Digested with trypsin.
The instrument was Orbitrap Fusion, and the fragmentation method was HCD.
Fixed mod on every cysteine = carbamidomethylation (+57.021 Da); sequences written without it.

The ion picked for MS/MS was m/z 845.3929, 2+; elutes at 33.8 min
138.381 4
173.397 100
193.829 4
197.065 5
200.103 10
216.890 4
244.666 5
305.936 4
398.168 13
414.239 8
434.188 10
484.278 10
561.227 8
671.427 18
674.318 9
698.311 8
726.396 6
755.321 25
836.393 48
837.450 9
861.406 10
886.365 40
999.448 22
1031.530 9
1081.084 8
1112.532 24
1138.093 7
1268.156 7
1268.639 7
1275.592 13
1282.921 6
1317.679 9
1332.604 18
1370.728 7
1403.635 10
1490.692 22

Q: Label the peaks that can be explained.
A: 434.188 y(4) | 755.321 y(7) +GYT | 886.365 y(8) +M | 999.448 y(9) +I | 1112.532 y(10) +L | 1275.592 y(11) +Y | 1332.604 y(12) +G | 1403.635 y(13) +A | 1490.692 y(14) +S | 200.103 b(2) +QA | 398.168 b(5)-NH3 | 561.227 b(6)-NH3 | 674.318 b(7)-NH3 | 836.393 precursor-H2O^2+

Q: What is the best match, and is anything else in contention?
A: QASAGYLIMGYTN(deam)GDK - 90%

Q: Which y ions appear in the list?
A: y4, y7, y8, y9, y10, y11, y12, y13 and y14.

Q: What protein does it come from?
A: Glycosyltransferase RgtA/B/C/D-like domain-containing protein (FEAC_29130, A0A0D8FQC8), residues 604 to 619.

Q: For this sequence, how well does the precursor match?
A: Theory gives m/z 845.3931; the error is then -0.2 ppm.